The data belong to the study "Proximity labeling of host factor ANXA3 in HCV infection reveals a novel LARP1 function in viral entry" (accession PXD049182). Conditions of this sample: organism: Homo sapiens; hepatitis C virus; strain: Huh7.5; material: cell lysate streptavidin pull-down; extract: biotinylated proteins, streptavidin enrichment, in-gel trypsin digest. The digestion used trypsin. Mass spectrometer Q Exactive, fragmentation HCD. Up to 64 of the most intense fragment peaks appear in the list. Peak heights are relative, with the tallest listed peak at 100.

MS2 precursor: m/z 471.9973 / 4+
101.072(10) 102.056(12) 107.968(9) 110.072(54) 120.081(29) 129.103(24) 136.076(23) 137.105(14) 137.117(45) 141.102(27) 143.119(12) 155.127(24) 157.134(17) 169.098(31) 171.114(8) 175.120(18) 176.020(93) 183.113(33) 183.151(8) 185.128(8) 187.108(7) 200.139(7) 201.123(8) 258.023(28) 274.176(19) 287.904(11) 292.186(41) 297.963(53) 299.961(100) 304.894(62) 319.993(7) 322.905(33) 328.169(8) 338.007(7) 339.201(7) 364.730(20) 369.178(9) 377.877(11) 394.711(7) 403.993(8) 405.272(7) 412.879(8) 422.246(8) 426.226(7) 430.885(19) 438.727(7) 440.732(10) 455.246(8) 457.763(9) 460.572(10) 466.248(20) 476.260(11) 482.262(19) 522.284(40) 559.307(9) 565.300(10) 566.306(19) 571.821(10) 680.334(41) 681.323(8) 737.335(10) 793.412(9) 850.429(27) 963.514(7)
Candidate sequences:
1) QVK[+8.0142]EM[+15.9949]NPALGIDC[+57.0215]LHK[+8.0142] (confidence 99%)
PTMs: a heavy SILAC label on K3, oxidation on M5, carbamidomethylation on C13 and a heavy SILAC label on K16
Elemental formula: C67[13C]12H133N19[15N]4O25S2
Monoisotopic mass: 1883.9568 Da
Matched intensity: 31%
Backbone bonds with an ion: 9 of 15
Protein match: T-complex protein 1 subunit epsilon (CCT5, P48643)
Observed mass: 1883.960 Da
Stretches of unproven order: Q1-N6, P7-A8
Peak annotations:
101.07: a1
102.06: Imm-E
110.07: Imm-H
137.12: y1-18
155.13: y1
200.14: a2
274.18: y2-18
292.19: y2
339.20: internal PALG
369.18: b6-17^2
377.88: y10^3
405.27: y3
476.26: b4-17
482.26: y8^2
565.30: y4
566.31: y10^2
680.33: y5
737.34: b6-17
793.41: y6
850.43: y7
963.51: y8